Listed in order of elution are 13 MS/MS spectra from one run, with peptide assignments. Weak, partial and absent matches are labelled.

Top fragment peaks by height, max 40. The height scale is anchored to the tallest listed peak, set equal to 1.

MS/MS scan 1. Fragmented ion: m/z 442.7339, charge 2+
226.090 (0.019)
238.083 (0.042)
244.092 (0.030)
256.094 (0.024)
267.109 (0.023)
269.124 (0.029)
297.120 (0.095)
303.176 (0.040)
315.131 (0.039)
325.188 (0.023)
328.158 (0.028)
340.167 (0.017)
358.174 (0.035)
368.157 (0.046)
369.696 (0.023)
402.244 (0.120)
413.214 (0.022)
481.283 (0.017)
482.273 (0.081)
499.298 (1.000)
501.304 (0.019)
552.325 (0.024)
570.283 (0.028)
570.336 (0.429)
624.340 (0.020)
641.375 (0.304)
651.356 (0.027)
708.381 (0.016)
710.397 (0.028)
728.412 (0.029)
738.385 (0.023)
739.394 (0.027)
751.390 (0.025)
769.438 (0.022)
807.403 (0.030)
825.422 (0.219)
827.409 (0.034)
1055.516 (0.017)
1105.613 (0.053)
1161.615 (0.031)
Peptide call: S(-h2o)SSAAPVQR (confidence 0.40); SS(-h2o)SAAPVQR (confidence 0.40); SSS(-h2o)AAPVQR (confidence 0.10)
Source protein: DUF3300 domain-containing protein (SAMN05444388_102334, A0A1M5J0N9)
Observed mass: 883.453 Da
Peak annotations (best match):
244.09: b3
297.12: b4-H2O
303.18: y2
315.13: b4
325.19: int(PVQ)
368.16: b5-H2O
402.24: y3
482.27: y4-NH3
499.30: y4
570.34: y5
624.34: y6-NH3
641.38: y6
710.40: y7-H2O
728.41: y7

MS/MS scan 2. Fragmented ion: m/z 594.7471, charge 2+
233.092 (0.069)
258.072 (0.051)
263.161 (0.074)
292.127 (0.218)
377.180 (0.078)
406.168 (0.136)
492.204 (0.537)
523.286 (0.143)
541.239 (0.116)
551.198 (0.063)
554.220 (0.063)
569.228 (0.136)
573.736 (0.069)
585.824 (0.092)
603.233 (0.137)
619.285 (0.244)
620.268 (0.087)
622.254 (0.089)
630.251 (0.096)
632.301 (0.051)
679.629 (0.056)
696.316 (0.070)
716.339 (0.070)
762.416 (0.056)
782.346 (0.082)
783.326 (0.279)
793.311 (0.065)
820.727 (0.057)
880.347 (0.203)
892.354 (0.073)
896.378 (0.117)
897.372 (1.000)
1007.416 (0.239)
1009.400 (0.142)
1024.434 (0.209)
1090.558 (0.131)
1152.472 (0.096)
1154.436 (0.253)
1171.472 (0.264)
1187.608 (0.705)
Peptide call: YQNYQN(deam)DSR (confidence 0.95)
Chemical formula: C49H69N15O20
Source protein: SusC-like TonB-dependent receptor (Fjoh_0403, A5FMY7)
Observed mass: 1187.480 Da
Peak annotations:
292.13: b2
377.18: y3
406.17: b3
492.20: y4
541.24: a4
569.23: b4
603.23: y5-NH3
620.27: y5
783.33: y6
880.35: y7-NH3
897.37: y7
1007.42: y8-H2O

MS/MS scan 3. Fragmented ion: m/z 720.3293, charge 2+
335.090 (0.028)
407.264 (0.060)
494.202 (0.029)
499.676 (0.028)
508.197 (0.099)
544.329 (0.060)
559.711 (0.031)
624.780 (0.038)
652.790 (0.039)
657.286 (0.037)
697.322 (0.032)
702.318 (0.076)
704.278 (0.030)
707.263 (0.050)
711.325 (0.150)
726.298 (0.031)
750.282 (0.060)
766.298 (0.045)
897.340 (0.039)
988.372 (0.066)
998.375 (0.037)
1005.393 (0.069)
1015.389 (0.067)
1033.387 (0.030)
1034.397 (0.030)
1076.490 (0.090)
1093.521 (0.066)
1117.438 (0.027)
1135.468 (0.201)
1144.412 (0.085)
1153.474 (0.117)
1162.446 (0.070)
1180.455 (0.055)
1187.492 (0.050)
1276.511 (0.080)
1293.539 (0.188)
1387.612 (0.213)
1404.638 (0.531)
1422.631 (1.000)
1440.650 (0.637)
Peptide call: QAEEEREHFLK and an aluminium ion in place of three protons (+23.958 Da), position not fixed by the fragments (confidence 0.90)
Source protein: Ferritin (SAMN05444388_109126, A0A1M5S586)
Observed mass: 1438.644 Da
Peak annotations:
407.26: y3
508.20: b8-H2O(2+)
697.32: y5
711.33: parent-H2O(2+)
726.30: b6-NH3
1005.39: a8
1033.39: b8
1034.40: b8 isotope
1162.45: b9-H2O
1180.46: b9
1276.51: b10-NH3
1293.54: b10

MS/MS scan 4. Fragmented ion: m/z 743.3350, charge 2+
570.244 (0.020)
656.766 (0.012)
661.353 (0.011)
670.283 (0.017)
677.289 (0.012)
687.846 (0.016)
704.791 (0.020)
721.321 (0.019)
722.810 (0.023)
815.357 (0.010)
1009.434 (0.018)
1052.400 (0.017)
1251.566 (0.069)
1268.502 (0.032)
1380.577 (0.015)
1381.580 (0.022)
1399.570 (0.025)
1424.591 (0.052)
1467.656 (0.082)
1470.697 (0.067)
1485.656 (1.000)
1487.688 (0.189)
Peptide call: FSIEGHTDNTGSAK and a sodium ion in place of a proton (+21.982 Da), position not fixed by the fragments (confidence 0.40)
Observed mass: 1484.655 Da
Peak annotations:
670.28: b13(2+)
815.36: y8
1009.43: y10
1251.57: y12
1485.66: parent

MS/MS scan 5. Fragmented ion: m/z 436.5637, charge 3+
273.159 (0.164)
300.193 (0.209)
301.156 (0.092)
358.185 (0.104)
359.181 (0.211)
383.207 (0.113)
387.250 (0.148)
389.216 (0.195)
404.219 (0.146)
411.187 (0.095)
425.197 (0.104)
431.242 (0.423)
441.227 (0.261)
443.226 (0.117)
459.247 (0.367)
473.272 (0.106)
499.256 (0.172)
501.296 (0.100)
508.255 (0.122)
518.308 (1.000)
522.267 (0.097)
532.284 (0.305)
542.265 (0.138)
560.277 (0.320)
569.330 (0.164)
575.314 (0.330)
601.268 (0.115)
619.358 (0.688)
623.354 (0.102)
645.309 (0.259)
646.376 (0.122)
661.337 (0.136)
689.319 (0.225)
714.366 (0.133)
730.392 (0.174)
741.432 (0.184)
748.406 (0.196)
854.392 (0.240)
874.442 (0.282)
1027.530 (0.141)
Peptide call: RGSGTTETFT(-h2o)IR (confidence 0.35)
Observed mass: 1306.669 Da
Peak annotations:
301.16: b3
358.19: b4
441.23: b5-H2O
518.31: y4
532.28: a6
542.27: b6-H2O
560.28: b6
619.36: y5
689.32: b7
730.39: y6-H2O
748.41: y6

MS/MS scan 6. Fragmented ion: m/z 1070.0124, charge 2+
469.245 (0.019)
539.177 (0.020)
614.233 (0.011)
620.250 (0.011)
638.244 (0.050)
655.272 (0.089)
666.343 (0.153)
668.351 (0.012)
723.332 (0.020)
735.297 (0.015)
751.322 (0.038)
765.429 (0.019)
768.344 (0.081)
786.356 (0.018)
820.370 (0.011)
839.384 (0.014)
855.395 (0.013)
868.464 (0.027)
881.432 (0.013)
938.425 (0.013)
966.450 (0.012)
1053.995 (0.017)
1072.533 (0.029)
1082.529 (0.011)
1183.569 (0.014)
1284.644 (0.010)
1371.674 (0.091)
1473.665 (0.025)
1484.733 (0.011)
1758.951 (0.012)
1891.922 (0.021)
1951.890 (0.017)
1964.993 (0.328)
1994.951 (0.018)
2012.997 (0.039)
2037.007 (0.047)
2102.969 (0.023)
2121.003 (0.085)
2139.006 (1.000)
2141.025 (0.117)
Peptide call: T(-h2o)DADGNVISTTTTDVPTSFSK (confidence 0.15); TD(-h2o)ADGNVISTTTTDVPTSFSK (confidence 0.10); TDAD(-h2o)GNVISTTTTDVPTSFSK (confidence 0.10)
Observed mass: 2138.010 Da
Peak annotations (best match):
539.18: b6-NH3
638.24: b7-NH3
655.27: b7
666.34: y6
751.32: b8-NH3
765.43: y7
768.34: b8
855.40: b9
938.43: b10-H2O
1082.53: y10
1183.57: y11
1284.64: y12
1371.67: y13
1473.67: b15
1484.73: y14
2139.01: parent

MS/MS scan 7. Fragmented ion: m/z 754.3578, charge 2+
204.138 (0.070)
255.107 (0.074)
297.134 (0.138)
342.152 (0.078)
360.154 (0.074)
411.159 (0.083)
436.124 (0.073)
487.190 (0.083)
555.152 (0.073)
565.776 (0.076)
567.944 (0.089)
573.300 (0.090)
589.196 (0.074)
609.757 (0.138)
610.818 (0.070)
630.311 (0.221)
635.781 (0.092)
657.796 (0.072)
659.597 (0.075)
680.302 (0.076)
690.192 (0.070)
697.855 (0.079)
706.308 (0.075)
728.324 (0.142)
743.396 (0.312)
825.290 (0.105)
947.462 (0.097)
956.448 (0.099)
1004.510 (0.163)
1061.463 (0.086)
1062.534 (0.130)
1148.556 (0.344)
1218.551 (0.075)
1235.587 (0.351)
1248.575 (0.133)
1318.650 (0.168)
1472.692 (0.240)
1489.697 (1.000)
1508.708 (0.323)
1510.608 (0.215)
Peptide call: NGTSSGNFLN(-nh3)ELSGK (confidence 0.35)
Observed mass: 1506.701 Da
Peak annotations:
204.14: y2
255.11: b3-H2O
360.15: b4
565.78: y11-H2O(2+)
630.31: y6
743.40: y7
1004.51: y9
1148.56: y11
1218.55: y12-NH3
1235.59: y12
1318.65: y13-H2O

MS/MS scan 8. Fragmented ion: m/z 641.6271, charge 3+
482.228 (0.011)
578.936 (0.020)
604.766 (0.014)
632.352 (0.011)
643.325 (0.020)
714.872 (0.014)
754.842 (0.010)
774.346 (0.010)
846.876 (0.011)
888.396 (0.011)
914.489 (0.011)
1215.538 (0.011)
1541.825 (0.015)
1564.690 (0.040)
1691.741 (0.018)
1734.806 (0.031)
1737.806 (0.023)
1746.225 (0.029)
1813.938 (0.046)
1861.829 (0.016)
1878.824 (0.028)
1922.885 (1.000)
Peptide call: TSGLGIADPIATNDTPEGR plus a calcium ion in place of two protons (+37.947 Da), site not determined (confidence 0.25)
Observed mass: 1921.859 Da
Peak annotations:
578.94: y17(3+)
774.35: y15-NH3(2+)
1564.69: y15
1691.74: b17
1734.81: y17
1922.89: parent

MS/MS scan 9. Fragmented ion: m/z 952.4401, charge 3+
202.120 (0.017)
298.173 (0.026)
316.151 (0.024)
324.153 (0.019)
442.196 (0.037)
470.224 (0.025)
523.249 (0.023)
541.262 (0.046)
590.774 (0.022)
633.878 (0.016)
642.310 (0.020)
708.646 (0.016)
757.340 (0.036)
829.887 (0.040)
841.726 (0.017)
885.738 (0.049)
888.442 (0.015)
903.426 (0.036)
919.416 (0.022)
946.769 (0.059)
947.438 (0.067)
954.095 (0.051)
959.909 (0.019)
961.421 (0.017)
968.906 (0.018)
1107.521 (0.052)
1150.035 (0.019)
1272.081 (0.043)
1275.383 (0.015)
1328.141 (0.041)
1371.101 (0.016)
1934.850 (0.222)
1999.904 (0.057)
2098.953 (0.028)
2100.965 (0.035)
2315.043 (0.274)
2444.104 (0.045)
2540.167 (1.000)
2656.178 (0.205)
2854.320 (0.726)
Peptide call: VTDPGATDVNLDGFSSVYEH(cam)PEYSAK (confidence 0.30)
Observed mass: 2854.298 Da
Peak annotations:
316.15: b3
442.20: int(PGATD)
470.22: b5
523.25: b6-H2O
541.26: b6
590.77: y9(2+)
642.31: b7
757.34: b8
885.74: y24(3+)
919.42: y25(3+)
946.77: parent-NH3(3+)
1107.52: y19(2+)
1999.90: y17
2098.95: y18
2315.04: y20
2540.17: y23

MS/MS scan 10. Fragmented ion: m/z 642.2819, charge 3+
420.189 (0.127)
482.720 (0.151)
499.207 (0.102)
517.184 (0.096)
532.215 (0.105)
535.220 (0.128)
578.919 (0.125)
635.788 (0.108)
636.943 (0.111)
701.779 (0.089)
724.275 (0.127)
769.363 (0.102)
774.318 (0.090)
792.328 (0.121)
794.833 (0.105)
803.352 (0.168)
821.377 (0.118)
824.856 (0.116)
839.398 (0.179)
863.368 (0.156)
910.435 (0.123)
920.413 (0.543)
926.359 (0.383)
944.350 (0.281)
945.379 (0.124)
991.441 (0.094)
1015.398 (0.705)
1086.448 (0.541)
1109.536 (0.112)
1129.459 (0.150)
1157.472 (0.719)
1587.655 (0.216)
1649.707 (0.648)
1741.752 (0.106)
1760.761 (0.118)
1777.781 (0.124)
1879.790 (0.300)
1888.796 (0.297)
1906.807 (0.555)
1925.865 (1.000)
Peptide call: FQTDYLAAAGADESWGAK + an aluminium ion in place of three protons (+23.958 Da) (site open) (confidence 0.40)
Observed mass: 1923.824 Da
Peak annotations:
499.21: y10-H2O(2+)
535.22: y11-NH3(2+)
635.79: y13(2+)
839.40: b7
910.44: b8
926.36: y9-H2O
1086.45: y11
1109.54: b11
1649.71: y16
1777.78: y17

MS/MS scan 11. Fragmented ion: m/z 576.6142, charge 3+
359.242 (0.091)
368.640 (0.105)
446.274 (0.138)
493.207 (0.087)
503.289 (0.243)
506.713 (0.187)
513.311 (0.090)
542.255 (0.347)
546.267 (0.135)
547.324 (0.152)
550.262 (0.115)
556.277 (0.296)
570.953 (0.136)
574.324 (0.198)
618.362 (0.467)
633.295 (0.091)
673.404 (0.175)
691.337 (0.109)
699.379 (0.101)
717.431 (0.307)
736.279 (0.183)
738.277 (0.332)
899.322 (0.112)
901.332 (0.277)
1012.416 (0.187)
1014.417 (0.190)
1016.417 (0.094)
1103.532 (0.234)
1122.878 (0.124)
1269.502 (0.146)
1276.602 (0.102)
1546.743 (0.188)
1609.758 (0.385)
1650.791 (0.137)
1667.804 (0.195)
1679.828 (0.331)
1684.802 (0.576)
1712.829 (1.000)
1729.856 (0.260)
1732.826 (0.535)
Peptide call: RPELDAYLVATSIAR, carrying an iron(III) ion in place of three protons (+52.911 Da) at an undetermined site (confidence 0.40)
Observed mass: 1726.821 Da
Peak annotations:
359.24: y3
446.27: y4
547.32: y5
618.36: y6
717.43: y7

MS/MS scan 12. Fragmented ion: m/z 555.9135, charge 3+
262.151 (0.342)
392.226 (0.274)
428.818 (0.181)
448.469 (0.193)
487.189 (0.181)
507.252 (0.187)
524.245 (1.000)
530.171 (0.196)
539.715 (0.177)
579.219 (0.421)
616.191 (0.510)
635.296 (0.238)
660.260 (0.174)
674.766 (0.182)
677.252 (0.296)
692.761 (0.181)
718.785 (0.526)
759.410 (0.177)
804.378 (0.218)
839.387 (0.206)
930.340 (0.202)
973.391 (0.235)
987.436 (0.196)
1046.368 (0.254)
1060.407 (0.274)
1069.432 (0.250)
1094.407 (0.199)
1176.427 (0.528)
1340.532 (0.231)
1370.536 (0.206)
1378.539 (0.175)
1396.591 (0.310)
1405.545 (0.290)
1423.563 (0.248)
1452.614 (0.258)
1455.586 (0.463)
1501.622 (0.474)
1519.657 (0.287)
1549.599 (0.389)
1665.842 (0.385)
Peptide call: VLGGFNSEWQDFSR with an aluminium ion in place of three protons (+23.958 Da) (unlocalised) (confidence 0.25)
Observed mass: 1664.719 Da
Peak annotations:
262.15: y2
487.19: y7-H2O(2+)
539.72: y8(2+)
718.79: y12-NH3(2+)
804.38: b8
973.39: y7-H2O
1060.41: y8-H2O
1378.54: y11-H2O
1549.60: y13-NH3

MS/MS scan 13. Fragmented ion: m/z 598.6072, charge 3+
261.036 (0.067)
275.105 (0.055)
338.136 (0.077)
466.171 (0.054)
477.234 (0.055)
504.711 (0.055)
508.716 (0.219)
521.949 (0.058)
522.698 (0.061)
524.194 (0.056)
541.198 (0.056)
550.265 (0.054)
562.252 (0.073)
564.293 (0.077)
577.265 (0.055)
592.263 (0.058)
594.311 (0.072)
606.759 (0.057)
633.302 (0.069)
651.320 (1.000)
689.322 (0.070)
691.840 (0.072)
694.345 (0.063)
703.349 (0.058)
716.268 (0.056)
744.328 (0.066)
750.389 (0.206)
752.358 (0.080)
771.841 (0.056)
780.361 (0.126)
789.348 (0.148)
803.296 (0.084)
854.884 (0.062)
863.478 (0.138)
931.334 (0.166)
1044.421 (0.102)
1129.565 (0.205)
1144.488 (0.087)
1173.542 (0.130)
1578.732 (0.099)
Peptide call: SEGDYINQLVSAGNFR with an aluminium ion in place of three protons (+23.958 Da); the site is not settled (confidence 0.40)
Observed mass: 1792.800 Da
Peak annotations:
564.29: y5
633.30: y6-H2O
651.32: y6
750.39: y7
863.48: y8
931.33: b8
1044.42: b9

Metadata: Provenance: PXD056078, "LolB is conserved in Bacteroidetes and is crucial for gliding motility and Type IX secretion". Species sampled: Flavobacterium johnsoniae. Enzyme used for proteolysis: trypsin. Instrument for these spectra: timsTOF Pro.